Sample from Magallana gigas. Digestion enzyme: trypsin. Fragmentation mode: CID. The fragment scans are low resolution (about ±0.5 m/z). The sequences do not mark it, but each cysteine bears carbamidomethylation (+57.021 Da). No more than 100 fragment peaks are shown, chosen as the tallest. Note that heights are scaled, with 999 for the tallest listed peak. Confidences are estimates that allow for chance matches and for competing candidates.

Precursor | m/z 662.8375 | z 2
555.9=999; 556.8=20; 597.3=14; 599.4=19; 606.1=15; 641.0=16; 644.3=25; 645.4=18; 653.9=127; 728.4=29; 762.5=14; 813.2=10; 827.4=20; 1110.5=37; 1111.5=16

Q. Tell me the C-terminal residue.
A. Arginine, R.

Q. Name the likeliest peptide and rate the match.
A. LTPWVEYNFR
How sure: firm, 99%

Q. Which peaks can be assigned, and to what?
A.
| m/z | ion |
|---|---|
| 555.9 | y(8)++ |
| 597.3 | b(5) |
| 653.9 | precursor-H2O++ |
| 728.4 | y(5) |
| 1110.5 | y(8) |
| 1111.5 | y(8) iso1 |

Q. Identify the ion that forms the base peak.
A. m/z: 555.9 | Ion: y(8)++ | Description: the last 8 residues (PWVEYNFR), charge 2+

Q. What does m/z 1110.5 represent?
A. What appears at m/z 1110.5 is y(8), namely the last 8 residues (PWVEYNFR), charge 1+.

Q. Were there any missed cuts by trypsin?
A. The peptide contains none.

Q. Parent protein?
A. Neuroglian (A0A8W8M0R5), residues 765 to 774; number of other genes with the same peptide: 3.